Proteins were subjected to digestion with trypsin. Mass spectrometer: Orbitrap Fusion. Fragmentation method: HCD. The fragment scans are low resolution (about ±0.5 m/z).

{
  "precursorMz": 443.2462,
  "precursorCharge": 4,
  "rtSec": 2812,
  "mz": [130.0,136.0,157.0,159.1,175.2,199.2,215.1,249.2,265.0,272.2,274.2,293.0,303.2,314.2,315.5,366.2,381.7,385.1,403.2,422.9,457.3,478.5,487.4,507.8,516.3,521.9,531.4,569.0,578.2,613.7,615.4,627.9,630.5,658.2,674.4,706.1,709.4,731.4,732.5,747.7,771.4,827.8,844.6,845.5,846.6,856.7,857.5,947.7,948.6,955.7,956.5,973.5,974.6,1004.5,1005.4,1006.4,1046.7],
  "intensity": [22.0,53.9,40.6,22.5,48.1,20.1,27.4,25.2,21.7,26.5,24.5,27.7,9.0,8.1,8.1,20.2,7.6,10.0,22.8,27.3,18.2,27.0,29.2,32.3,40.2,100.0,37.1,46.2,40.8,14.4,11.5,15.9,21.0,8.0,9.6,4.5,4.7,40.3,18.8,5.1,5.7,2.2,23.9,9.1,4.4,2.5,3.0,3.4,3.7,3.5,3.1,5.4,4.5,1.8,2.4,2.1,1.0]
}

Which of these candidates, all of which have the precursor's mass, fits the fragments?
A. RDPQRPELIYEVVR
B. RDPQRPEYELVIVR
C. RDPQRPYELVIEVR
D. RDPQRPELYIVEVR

Answer: C
Matched b and y ions per candidate: 4 for A, 5 for B, 12 for C and 7 for D.

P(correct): 99%
Peak identities: imm Y at 136.0, y1 at 175.2, b4^2 at 249.2, b2 at 272.2, y2 at 274.2, y3 at 403.2, b7^2 at 457.3, y4 at 516.3, b8^2 at 521.9, b9^2 at 578.2, y5 at 615.4, b10^2 at 627.9, y7 at 857.5